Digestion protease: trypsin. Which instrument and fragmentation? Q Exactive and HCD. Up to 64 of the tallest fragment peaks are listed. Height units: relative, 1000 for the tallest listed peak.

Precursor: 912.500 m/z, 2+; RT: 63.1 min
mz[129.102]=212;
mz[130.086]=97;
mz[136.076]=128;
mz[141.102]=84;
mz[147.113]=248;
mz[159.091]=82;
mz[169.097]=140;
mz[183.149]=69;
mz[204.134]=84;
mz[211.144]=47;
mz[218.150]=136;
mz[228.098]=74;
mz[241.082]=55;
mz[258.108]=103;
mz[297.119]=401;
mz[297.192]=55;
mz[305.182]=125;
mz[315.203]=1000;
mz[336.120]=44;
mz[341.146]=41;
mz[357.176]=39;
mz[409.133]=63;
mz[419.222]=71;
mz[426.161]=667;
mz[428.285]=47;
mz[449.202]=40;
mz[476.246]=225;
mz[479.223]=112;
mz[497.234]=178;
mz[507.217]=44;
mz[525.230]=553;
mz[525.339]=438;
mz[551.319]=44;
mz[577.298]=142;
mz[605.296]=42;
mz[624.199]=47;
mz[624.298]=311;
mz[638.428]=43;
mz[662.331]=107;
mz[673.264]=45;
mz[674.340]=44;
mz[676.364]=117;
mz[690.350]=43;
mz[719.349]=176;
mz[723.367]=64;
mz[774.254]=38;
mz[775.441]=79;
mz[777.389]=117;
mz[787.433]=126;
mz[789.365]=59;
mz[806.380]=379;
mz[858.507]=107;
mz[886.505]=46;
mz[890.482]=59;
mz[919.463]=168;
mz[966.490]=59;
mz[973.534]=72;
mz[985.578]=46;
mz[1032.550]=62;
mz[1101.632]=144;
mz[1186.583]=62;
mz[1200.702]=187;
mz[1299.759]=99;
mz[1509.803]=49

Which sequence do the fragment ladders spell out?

At charge 2+, a precursor m/z of 912.500 gives a neutral mass of 1822.985 Da.

y series, reading in from the C-terminus, initial value water plus a proton (19.018):
y1 147.113: +128.095 = K
y2 218.150: +71.037 = A
y3 315.203: +97.053 = P
y4 428.285: +113.082 = L/I
y5 525.339: +97.054 = P
y6 638.428: +113.089 = L/I
y8 858.507: +220.079 = a gap that fits G + Y (order open)
y9 973.534: +115.027 = D
y10 1101.632: +128.098 = K
y11 1200.702: +99.070 = V
y12 1299.759: +99.057 = V
What is left from the last y ion to MH+: 524.23 = a stretch that the mass alone does not identify

Start at 1.007 (a proton) and follow the b series from the N-terminus:
b? 297.119: +296.112 = a stretch that the mass alone does not identify
b? 426.161: +129.042 = E
b? 525.230: +99.069 = V
b? 624.298: +99.068 = V
b? 723.367: +99.069 = V
b? 966.490: +243.123 = a gap that fits D + K, or R + S (order open)
b? 1186.583: +220.093 = a gap that fits G + Y (order open)
b? 1509.803: +323.220 = a stretch that the mass alone does not identify
MH+ less water exceeds the last b ion by 296.18, corresponding to a stretch that the mass alone does not identify

Result: (296.112 Da)EVVVKD(220.093 Da)LPLPAK, incomplete where a mass is shown. Any L could be I.

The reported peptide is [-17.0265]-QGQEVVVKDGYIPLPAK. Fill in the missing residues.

296.112: [-17.0265]-QGQ, 296.112 by calculation
220.093: GY, 220.085 by calculation
The peptide's calculated mass is 1822.983 Da.

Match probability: 0.99
Matched peaks: 147.113 (y1); 218.150 (y2); 315.203 (y3); 428.285 (y4); 525.339 (y5); 638.428 (y6); 858.507 (y8); 973.534 (y9); 1101.632 (y10); 551.319 (y10^2); 1200.702 (y11); 1299.759 (y12); 297.119 (b3); 426.161 (b4); 525.230 (b5); 624.298 (b6); 723.367 (b7); 966.490 (b9); 1186.583 (b11); 1509.803 (b14); 129.102 (y1-H2O); 130.086 (y1-NH3); 297.192 (y3-H2O); 409.133 (b4-NH3); 507.217 (b5-H2O); 690.350 (b13-NH3^2); 497.234 (a5); 141.102 (int. PA-CO); 169.097 (int. PA); 183.149 (int. IP-CO); 211.144 (int. IP); 258.108 (int. QE); 336.120 (int. DGY); 357.176 (int. QEV); 449.202 (int. DGYI); 136.076 (Imm-Y)